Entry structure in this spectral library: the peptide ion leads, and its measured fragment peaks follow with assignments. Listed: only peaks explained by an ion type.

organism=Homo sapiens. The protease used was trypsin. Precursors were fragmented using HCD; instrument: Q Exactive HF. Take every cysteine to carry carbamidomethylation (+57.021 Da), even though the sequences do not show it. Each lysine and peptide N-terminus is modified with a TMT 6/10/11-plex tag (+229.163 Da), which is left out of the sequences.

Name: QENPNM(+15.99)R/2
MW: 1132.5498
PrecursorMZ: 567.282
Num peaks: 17
112.087 102 R-NH3 immonium
158.092 121 y1-NH3+
175.119 349 y1+
230.170 396 intact tag
330.233 144 a1+
358.228 252 b1+
459.276 123 a2+
469.251 157 y4-CH4SO+
487.271 364 b2+
535.283 999 parent-CH4SO++
573.320 147 a3+
583.294 223 y5-CH4SO+
601.314 631 b3+
698.366 52 b4+
712.337 101 y6-CH4SO+
784.414 146 a5+
812.409 152 b5+
Est. probability: 0.99

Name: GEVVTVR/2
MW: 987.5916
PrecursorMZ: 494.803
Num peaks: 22
112.087 102 R-NH3 immonium
158.092 265 y1-NH3+
173.128 208 int. VT-CO
175.119 999 y1+
183.113 78 int. VT-H2O
201.123 147 int. VT
230.170 536 intact tag
257.160 120 y2-NH3+
274.187 67 y2+
287.191 73 b1+
358.208 63 y3-NH3+
388.239 116 a2+
416.234 573 b2+
474.304 61 y4+
487.307 186 a3+
515.302 871 b3+
573.371 195 y5+
586.376 97 a4+
614.371 603 b4+
687.423 65 a5+
697.408 247 b5-H2O+
715.418 293 b5+
Est. probability: 0.99

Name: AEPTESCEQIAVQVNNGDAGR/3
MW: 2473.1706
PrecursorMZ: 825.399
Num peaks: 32
133.043 281 C(cam) immonium
158.092 228 y1-NH3+
175.119 331 y1+
228.134 148 int. VQ
230.170 398 intact tag
232.140 139 y2+
248.070 184 int. SC
290.080 202 int. CE
301.207 179 b1+
303.177 999 y3+
402.255 185 a2+
418.139 139 int. CEQ
430.250 879 b2+
475.226 154 y5+
589.268 140 y6+
610.340 254 b4-H2O+
628.350 481 b4+
686.284 167 y7-NH3+
703.311 489 y7+
729.398 178 a5+
757.393 915 b5+
802.380 442 y8+
844.424 566 b6+
913.409 139 y9-NH3+
930.438 390 y9+
976.459 141 a7+
1004.455 335 b7+
1029.507 465 y10+
1100.544 530 y11+
1133.497 284 b8+
1213.627 137 y12+
1261.557 341 b9+
Est. probability: 0.99

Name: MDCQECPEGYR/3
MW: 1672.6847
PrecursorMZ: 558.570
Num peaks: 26
112.087 84 R-NH3 immonium
133.043 481 C(cam) immonium
136.076 233 Y immonium
158.092 202 y1-NH3+
175.119 470 y1+
199.108 196 int. PE-CO
227.103 164 int. PE
230.170 412 intact tag
284.124 176 int. PEG
311.153 90 y5++
321.155 73 y2-NH3+
361.210 206 b1+
378.177 86 y3-NH3+
395.204 502 y3+
476.237 999 b2+
506.236 83 y4-H2O+
524.246 232 y4+
604.271 119 y5-NH3+
608.274 262 a3+
621.299 937 y5+
636.268 435 b3+
736.332 237 a4+
764.328 289 b4+
781.329 275 y6+
865.375 141 a5+
893.370 156 b5+
Est. probability: 0.99

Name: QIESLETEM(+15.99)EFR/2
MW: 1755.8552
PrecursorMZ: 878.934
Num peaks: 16
120.081 144 F immonium
158.092 79 y1-NH3+
175.119 312 y1+
230.170 999 intact tag
305.160 66 y2-NH3+
322.187 188 y2+
330.233 88 a1+
358.228 259 b1+
471.313 82 b2+
534.267 70 y4-CH4SO+
600.356 76 b3+
687.388 112 b4+
846.933 98 parent-CH4SO++
847.437 181 parent-CH4SO++ iso1
929.513 109 b6+
1335.645 68 y11-CH4SO+
Est. probability: 0.99